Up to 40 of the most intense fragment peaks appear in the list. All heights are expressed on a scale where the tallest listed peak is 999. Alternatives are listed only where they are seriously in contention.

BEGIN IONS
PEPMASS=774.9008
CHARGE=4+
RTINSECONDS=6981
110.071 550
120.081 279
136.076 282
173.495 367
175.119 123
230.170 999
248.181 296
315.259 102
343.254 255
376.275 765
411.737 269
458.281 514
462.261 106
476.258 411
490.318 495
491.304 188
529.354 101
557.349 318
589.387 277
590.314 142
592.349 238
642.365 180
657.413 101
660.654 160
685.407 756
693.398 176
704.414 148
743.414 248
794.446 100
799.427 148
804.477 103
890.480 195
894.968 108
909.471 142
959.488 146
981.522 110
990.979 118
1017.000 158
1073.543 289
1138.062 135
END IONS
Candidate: (tmt)-K(succ)VQHELDEAEERADIAESQVNK(tmt)
Confidence: 90%
Calculated monoisotopic mass: 3095.5777 Da; Precursor mass error: -1.2 ppm; Share of listed intensity explained: 64%; Bonds covered: 13 of 21; Order taken from the database: A9-D14, I15-E17, S18-Q19
Ions assigned:
* 110.071 = immonium H
* 230.170 = cleaved tag
* 376.275 = y1
* 411.737 = b4++
* 458.281 = b1
* 476.258 = b5++
* 490.318 = y2
* 529.354 = a2
* 557.349 = b2
* 589.387 = y3
* 590.314 = b7++
* 657.413 = a3
* 660.654 = b14+++
* 685.407 = b3
* 804.477 = y5
* 894.968 = y14++
* 959.488 = y15++
* 1017.000 = y16++
* 1073.543 = y17++
* 1138.062 = y18++

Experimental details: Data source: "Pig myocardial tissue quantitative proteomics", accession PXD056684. The sample comes from Sus scrofa domesticus. Sample details: strain: Large White; material: myocardial tissue. Protease for the digest: trypsin. Mass spectrometer Orbitrap Fusion, fragmentation HCD.